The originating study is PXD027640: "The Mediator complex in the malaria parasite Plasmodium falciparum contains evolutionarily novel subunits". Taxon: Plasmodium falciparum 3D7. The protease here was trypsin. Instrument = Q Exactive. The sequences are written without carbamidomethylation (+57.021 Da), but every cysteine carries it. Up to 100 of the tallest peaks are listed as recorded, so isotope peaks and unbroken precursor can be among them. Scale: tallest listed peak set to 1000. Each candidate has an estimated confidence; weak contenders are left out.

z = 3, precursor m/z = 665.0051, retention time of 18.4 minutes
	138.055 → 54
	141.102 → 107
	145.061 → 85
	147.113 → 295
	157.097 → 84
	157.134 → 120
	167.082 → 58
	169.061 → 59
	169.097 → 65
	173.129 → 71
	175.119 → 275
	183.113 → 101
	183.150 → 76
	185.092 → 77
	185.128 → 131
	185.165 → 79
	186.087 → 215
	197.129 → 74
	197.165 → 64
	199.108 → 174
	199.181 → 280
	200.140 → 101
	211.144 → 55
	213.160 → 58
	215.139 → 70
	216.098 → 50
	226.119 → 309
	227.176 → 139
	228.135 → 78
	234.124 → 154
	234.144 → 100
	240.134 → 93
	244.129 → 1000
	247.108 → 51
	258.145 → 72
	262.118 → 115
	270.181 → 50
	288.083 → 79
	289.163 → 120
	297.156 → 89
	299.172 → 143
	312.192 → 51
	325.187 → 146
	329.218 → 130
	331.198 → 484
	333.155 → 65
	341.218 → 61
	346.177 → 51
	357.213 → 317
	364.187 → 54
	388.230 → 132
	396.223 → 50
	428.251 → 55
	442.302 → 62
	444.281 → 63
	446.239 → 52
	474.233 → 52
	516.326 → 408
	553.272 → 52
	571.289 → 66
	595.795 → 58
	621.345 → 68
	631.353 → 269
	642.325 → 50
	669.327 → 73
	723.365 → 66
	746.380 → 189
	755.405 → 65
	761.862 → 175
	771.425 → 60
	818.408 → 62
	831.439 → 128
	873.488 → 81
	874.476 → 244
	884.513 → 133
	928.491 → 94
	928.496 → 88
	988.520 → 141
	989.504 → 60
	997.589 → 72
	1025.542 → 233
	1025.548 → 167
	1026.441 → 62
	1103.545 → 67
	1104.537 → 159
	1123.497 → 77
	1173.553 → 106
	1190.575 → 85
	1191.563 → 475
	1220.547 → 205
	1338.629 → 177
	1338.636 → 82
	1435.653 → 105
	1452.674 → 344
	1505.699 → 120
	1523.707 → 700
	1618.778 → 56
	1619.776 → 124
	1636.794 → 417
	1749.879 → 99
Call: SGVIIANFSDDKN(+0.98)DKVNR (confidence 90%)
Precursor error: +1.1 ppm | Explained intensity: 58% | Cleavages seen: 16 of 17 | Protein: Dolichyl-phosphate-mannose--protein mannosyltransferase, putative (PF3D7_1010700, Q8IJT8) | Protein's organism: Plasmodium falciparum | Measured neutral mass: 1991.993 Da | Residues the ladder does not order: S1-G2
Peaks accounted for:
- 244.129: b3
- 1523.707: y13
- 1191.563: y10
- 1636.794: y14
- 516.326: y4
- 1452.674: y12
- 357.213: b4
- 226.119: b3-H2O
- 199.181: internal II-CO
- 175.119: y1
- 631.353: y5
- 874.476: y7
- 186.087: internal AN
- 746.380: y6
- 1338.629: y11
- 1104.537: y9
- 234.124: internal NF-CO
- 299.172: internal IAN
- 227.176: internal II
- 388.230: y3
- 185.128: internal IA
- 329.218: a4
- 1619.776: y14-NH3
- 157.134: internal IA-CO
- 289.163: y2
- 1505.699: y13-H2O
- 262.118: internal NF
- 1173.553: y10-H2O
- 1435.653: y12-NH3
- 1749.879: y15
- 145.061: b2
- 157.097: internal GV
- 185.165: internal VI-CO
- 333.155: internal ANF
- 989.504: y8
- 213.160: internal VI
- 1618.778: y14-H2O
- 446.239: internal IANF
- 270.181: internal GVI